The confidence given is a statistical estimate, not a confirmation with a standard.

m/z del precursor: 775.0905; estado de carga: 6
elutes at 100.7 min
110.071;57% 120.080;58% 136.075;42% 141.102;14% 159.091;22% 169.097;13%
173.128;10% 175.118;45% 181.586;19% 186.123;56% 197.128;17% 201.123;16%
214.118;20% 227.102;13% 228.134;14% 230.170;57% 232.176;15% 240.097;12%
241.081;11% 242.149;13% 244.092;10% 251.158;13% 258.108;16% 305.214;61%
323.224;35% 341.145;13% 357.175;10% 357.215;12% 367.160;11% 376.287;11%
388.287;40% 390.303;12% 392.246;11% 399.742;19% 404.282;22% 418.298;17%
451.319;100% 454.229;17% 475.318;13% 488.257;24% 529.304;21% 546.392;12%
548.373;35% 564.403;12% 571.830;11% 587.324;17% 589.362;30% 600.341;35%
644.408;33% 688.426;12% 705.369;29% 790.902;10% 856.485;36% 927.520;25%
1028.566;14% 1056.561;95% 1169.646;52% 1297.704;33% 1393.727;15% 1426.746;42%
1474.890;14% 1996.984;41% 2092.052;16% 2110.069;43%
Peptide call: K(tmtpro)LHDEEIQELQAQIQEQHVQIDVDVSK(tmtpro)PDLTAALR
P(correct): 50%
Next best: (tmtpro)-KLHDEEIQELQAQIQEQHVQIDVDVSK(tmtpro)PDLTAALR 35%
The peaks do not settle the modification site.
Species: Mus musculus
Neutral mass: 4644.499 Da
Peak annotations, assuming the first: 175.118 -> y1, 644.408 -> y6, 856.485 -> y8, 1474.890 -> y11, 546.392 -> b2, 399.742 -> b4²⁺, 927.520 -> b5, 1056.561 -> b6, 1169.646 -> b7, 1297.704 -> b8, 1426.746 -> b9, 705.369 -> b9-NH3²⁺, 1028.566 -> a6, 357.175 -> internal-QID, 357.215 -> internal-LTAA, 110.071 -> imm. H, 305.214 -> intact tag

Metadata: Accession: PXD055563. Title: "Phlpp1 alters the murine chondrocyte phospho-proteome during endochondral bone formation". The biological source of the sample is Mus musculus. Sample details: material: chondrocytes; extract: total protein (unenriched); fraction: 11. The protease used was trypsin. The data come from Orbitrap Fusion Lumos.